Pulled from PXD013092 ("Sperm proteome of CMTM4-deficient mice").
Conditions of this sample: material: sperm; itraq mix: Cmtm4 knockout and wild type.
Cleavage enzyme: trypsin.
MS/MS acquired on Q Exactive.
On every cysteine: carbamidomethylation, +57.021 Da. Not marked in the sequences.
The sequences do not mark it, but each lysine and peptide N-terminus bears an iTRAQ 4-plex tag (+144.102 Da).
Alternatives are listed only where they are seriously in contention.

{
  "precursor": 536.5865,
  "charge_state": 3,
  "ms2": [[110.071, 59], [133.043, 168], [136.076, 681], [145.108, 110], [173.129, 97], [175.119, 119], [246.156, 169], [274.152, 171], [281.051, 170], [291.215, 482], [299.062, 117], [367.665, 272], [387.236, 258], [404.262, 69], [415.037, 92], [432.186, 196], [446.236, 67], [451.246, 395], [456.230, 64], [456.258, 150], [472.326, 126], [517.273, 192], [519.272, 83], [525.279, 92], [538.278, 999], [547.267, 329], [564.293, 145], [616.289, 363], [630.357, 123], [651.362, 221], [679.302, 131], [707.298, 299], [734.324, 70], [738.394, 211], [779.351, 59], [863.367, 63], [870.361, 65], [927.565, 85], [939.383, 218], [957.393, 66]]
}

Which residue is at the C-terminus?
Lysine (K).

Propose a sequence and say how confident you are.
EICCYSISCK
Estimated confidence: 99%

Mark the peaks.
m/z 291.215: y1
m/z 451.246: y2
m/z 538.278: y3
m/z 651.362: y4
m/z 738.394: y5
m/z 274.152: b1
m/z 387.236: b2
m/z 547.267: b3
m/z 707.298: b4
m/z 870.361: b5
m/z 957.393: b6
m/z 939.383: b6-H2O
m/z 246.156: a1
m/z 519.272: a3
m/z 679.302: a4
m/z 133.043: imm C(cam)
m/z 136.076: imm Y
m/z 145.108: tag ion